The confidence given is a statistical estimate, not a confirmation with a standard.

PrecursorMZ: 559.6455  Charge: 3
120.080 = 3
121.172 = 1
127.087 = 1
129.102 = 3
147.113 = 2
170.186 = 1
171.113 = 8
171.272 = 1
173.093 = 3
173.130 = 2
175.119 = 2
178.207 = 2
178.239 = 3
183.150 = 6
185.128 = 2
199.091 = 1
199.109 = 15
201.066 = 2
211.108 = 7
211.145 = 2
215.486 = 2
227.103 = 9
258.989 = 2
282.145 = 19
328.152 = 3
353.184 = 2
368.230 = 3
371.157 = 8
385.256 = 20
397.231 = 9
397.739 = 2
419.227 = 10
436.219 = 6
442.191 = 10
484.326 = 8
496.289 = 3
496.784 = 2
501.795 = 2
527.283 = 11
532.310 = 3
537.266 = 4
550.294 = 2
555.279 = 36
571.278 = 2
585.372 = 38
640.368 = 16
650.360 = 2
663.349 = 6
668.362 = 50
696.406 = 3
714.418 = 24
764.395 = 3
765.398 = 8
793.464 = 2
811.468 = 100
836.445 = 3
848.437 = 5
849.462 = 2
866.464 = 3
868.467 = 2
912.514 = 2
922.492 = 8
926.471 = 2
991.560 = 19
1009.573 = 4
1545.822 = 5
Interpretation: LPTGDAIPTPETVPLR, probability 99%
Modifications: none
Molecular formula: C75H125N19O24
Backbone bonds with an ion: 10 of 15
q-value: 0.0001
Neutral mass: 1675.915 Da
Residues the ladder does not order: L1-P2, T3-A6, P14-L15
Interpreted peaks: 171.113: int. PT-CO, 175.119: y1, 183.150: a2, 185.128: int. AI, 199.109: int. PT, 211.145: b2, 227.103: int. PE, 328.152: int. TPE, 368.230: y3-NH3, 371.157: int. PTGD, 385.256: y3, 397.231: y7-H2O++, 442.191: int. PTGDA, 484.326: y4, 496.289: y9-H2O++, 527.283: a6, 537.266: b6-H2O, 555.279: b6, 585.372: y5, 640.368: a7, 668.362: b7, 696.406: y6-H2O, 714.418: y6, 793.464: y7-H2O, 811.468: y7, 866.464: b9, 912.514: y8, 991.560: y9-H2O, 1009.573: y9, 1545.822: y15-H2O

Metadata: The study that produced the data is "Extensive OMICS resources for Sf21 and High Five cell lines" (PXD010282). Species in the dataset: Spodoptera frugiperda and Trichoplusia ni. Recorded for this sample: strain: High Five; material: cells; extract: tryptic peptides, high pH reversed-phase prefractionated; method: MaxQuant Andromeda peak list, HCD FTMS. Digestion: trypsin. Multiply charged fragments may be listed at their singly charged m/z, since the data were charge-deconvoluted.